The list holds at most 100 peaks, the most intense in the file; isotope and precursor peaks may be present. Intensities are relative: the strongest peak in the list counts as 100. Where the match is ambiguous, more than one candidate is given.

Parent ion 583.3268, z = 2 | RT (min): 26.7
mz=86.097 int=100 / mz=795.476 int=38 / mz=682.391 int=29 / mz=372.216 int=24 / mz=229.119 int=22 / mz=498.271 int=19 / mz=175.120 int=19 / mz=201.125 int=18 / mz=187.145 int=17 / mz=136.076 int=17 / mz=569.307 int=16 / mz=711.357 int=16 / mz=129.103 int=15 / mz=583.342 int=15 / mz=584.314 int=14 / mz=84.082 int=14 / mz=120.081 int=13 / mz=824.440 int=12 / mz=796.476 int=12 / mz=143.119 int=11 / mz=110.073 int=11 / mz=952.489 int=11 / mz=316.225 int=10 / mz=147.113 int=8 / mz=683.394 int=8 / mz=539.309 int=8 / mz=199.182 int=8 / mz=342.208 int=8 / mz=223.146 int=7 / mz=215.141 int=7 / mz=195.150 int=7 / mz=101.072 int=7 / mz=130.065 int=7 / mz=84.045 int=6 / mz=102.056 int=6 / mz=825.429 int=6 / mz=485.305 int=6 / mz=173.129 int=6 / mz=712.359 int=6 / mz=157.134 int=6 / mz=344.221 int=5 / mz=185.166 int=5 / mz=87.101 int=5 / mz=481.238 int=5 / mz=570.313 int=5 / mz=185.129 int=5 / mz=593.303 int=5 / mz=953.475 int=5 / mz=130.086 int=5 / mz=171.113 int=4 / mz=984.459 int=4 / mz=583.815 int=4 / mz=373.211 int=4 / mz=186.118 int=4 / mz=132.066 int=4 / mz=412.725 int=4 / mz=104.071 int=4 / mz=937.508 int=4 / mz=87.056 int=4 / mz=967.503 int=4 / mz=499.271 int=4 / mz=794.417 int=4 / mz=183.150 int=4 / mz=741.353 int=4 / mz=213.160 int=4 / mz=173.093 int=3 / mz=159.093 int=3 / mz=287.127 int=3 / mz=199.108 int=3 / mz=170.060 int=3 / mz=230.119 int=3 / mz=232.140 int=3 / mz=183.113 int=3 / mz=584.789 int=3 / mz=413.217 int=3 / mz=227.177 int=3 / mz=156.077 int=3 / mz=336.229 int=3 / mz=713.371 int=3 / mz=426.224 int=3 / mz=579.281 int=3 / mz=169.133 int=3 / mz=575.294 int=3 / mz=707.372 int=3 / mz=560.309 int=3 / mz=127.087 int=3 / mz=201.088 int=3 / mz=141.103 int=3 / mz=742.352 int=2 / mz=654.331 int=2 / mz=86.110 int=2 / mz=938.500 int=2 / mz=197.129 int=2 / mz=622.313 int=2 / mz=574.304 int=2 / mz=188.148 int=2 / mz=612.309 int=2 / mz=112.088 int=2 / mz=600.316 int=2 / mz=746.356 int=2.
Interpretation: DLLIGDIH[Carbamidomethyl]GR
How sure: probable
Mods: carbamidomethylation on H8
Calculated mass: 1164.6251 Da
Share of listed intensity explained: 31%
Cleavages seen: 8 of 9
From protein: Low-density lipoprotein receptor-related protein 2 (LRP2, P98164)
Residues: 403-412
Peak labels:
ion	m/z
imm L/I	86.097
imm L/I 13C	87.101
imm H	110.073
imm R-NH3	112.088
y1	175.120
a2	201.125
b2	229.119
y2	232.140
b3	342.208
y7++	412.725
y3	426.224
y4	539.309
y5	654.331
y6	711.357
y6 13C	712.359
y7	824.440
y8	937.508

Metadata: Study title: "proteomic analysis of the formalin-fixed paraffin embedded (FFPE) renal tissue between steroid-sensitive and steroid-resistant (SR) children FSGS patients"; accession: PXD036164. Taxonomy: Homo sapiens. Sample details: material: kidney biopsy, formalin-fixed paraffin-embedded; clinical group: focal segmental glomerulosclerosis (children). The proteins had been digested by trypsin. Acquired on Q Exactive HF with HCD.